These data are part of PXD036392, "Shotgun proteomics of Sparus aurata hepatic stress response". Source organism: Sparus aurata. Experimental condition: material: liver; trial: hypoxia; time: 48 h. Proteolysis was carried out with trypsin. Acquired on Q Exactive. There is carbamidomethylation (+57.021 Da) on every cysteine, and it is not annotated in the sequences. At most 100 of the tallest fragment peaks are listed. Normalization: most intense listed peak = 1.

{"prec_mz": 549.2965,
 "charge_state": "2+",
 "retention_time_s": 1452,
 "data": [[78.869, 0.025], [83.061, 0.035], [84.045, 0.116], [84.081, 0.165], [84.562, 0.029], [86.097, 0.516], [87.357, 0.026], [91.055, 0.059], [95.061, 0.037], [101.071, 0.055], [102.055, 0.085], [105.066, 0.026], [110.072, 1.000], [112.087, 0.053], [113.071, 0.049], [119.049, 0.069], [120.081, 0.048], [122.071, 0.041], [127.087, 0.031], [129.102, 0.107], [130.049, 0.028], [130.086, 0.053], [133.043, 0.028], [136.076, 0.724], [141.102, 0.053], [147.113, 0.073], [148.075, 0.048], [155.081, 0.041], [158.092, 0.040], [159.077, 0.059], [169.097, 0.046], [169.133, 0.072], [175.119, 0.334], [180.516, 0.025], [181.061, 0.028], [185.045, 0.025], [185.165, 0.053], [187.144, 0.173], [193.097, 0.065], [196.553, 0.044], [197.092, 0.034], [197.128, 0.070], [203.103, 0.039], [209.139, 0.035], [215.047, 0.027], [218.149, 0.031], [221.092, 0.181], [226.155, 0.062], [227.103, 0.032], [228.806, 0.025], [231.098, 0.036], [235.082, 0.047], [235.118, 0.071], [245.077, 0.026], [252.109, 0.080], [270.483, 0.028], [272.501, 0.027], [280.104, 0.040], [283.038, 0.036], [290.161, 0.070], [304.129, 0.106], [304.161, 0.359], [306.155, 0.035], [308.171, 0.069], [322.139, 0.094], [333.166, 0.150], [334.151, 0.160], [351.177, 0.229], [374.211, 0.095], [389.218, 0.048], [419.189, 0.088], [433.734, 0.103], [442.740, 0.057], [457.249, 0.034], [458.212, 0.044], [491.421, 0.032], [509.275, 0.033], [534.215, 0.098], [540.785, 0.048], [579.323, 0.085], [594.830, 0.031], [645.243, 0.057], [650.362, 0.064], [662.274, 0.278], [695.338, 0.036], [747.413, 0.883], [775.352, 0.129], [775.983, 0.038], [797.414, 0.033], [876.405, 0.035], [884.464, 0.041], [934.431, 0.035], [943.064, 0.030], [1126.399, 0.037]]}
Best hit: VNHPASFAVR
Estimated confidence: 0.99
Precursor mass error: +0.6 ppm
Matched intensity: 37%
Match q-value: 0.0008
Protein match: Filamin B (FLNB, A0A671XTP3)
Stretches of unproven order: V1-N2, S6-V9
Peak identities: 110.07 = Imm-H; 112.09 = Imm-R-NH3; 120.08 = Imm-F; 158.09 = y1-NH3; 175.12 = y1; 197.09 = b2-NH3; 306.16 = int. HPA; 333.17 = b3-H2O; 334.15 = b3-NH3; 351.18 = b3; 374.21 = y7²⁺; 433.73 = y8-H2O²⁺; 442.74 = y8²⁺; 540.79 = prec-NH3²⁺; 579.32 = y5; 650.36 = y6; 747.41 = y7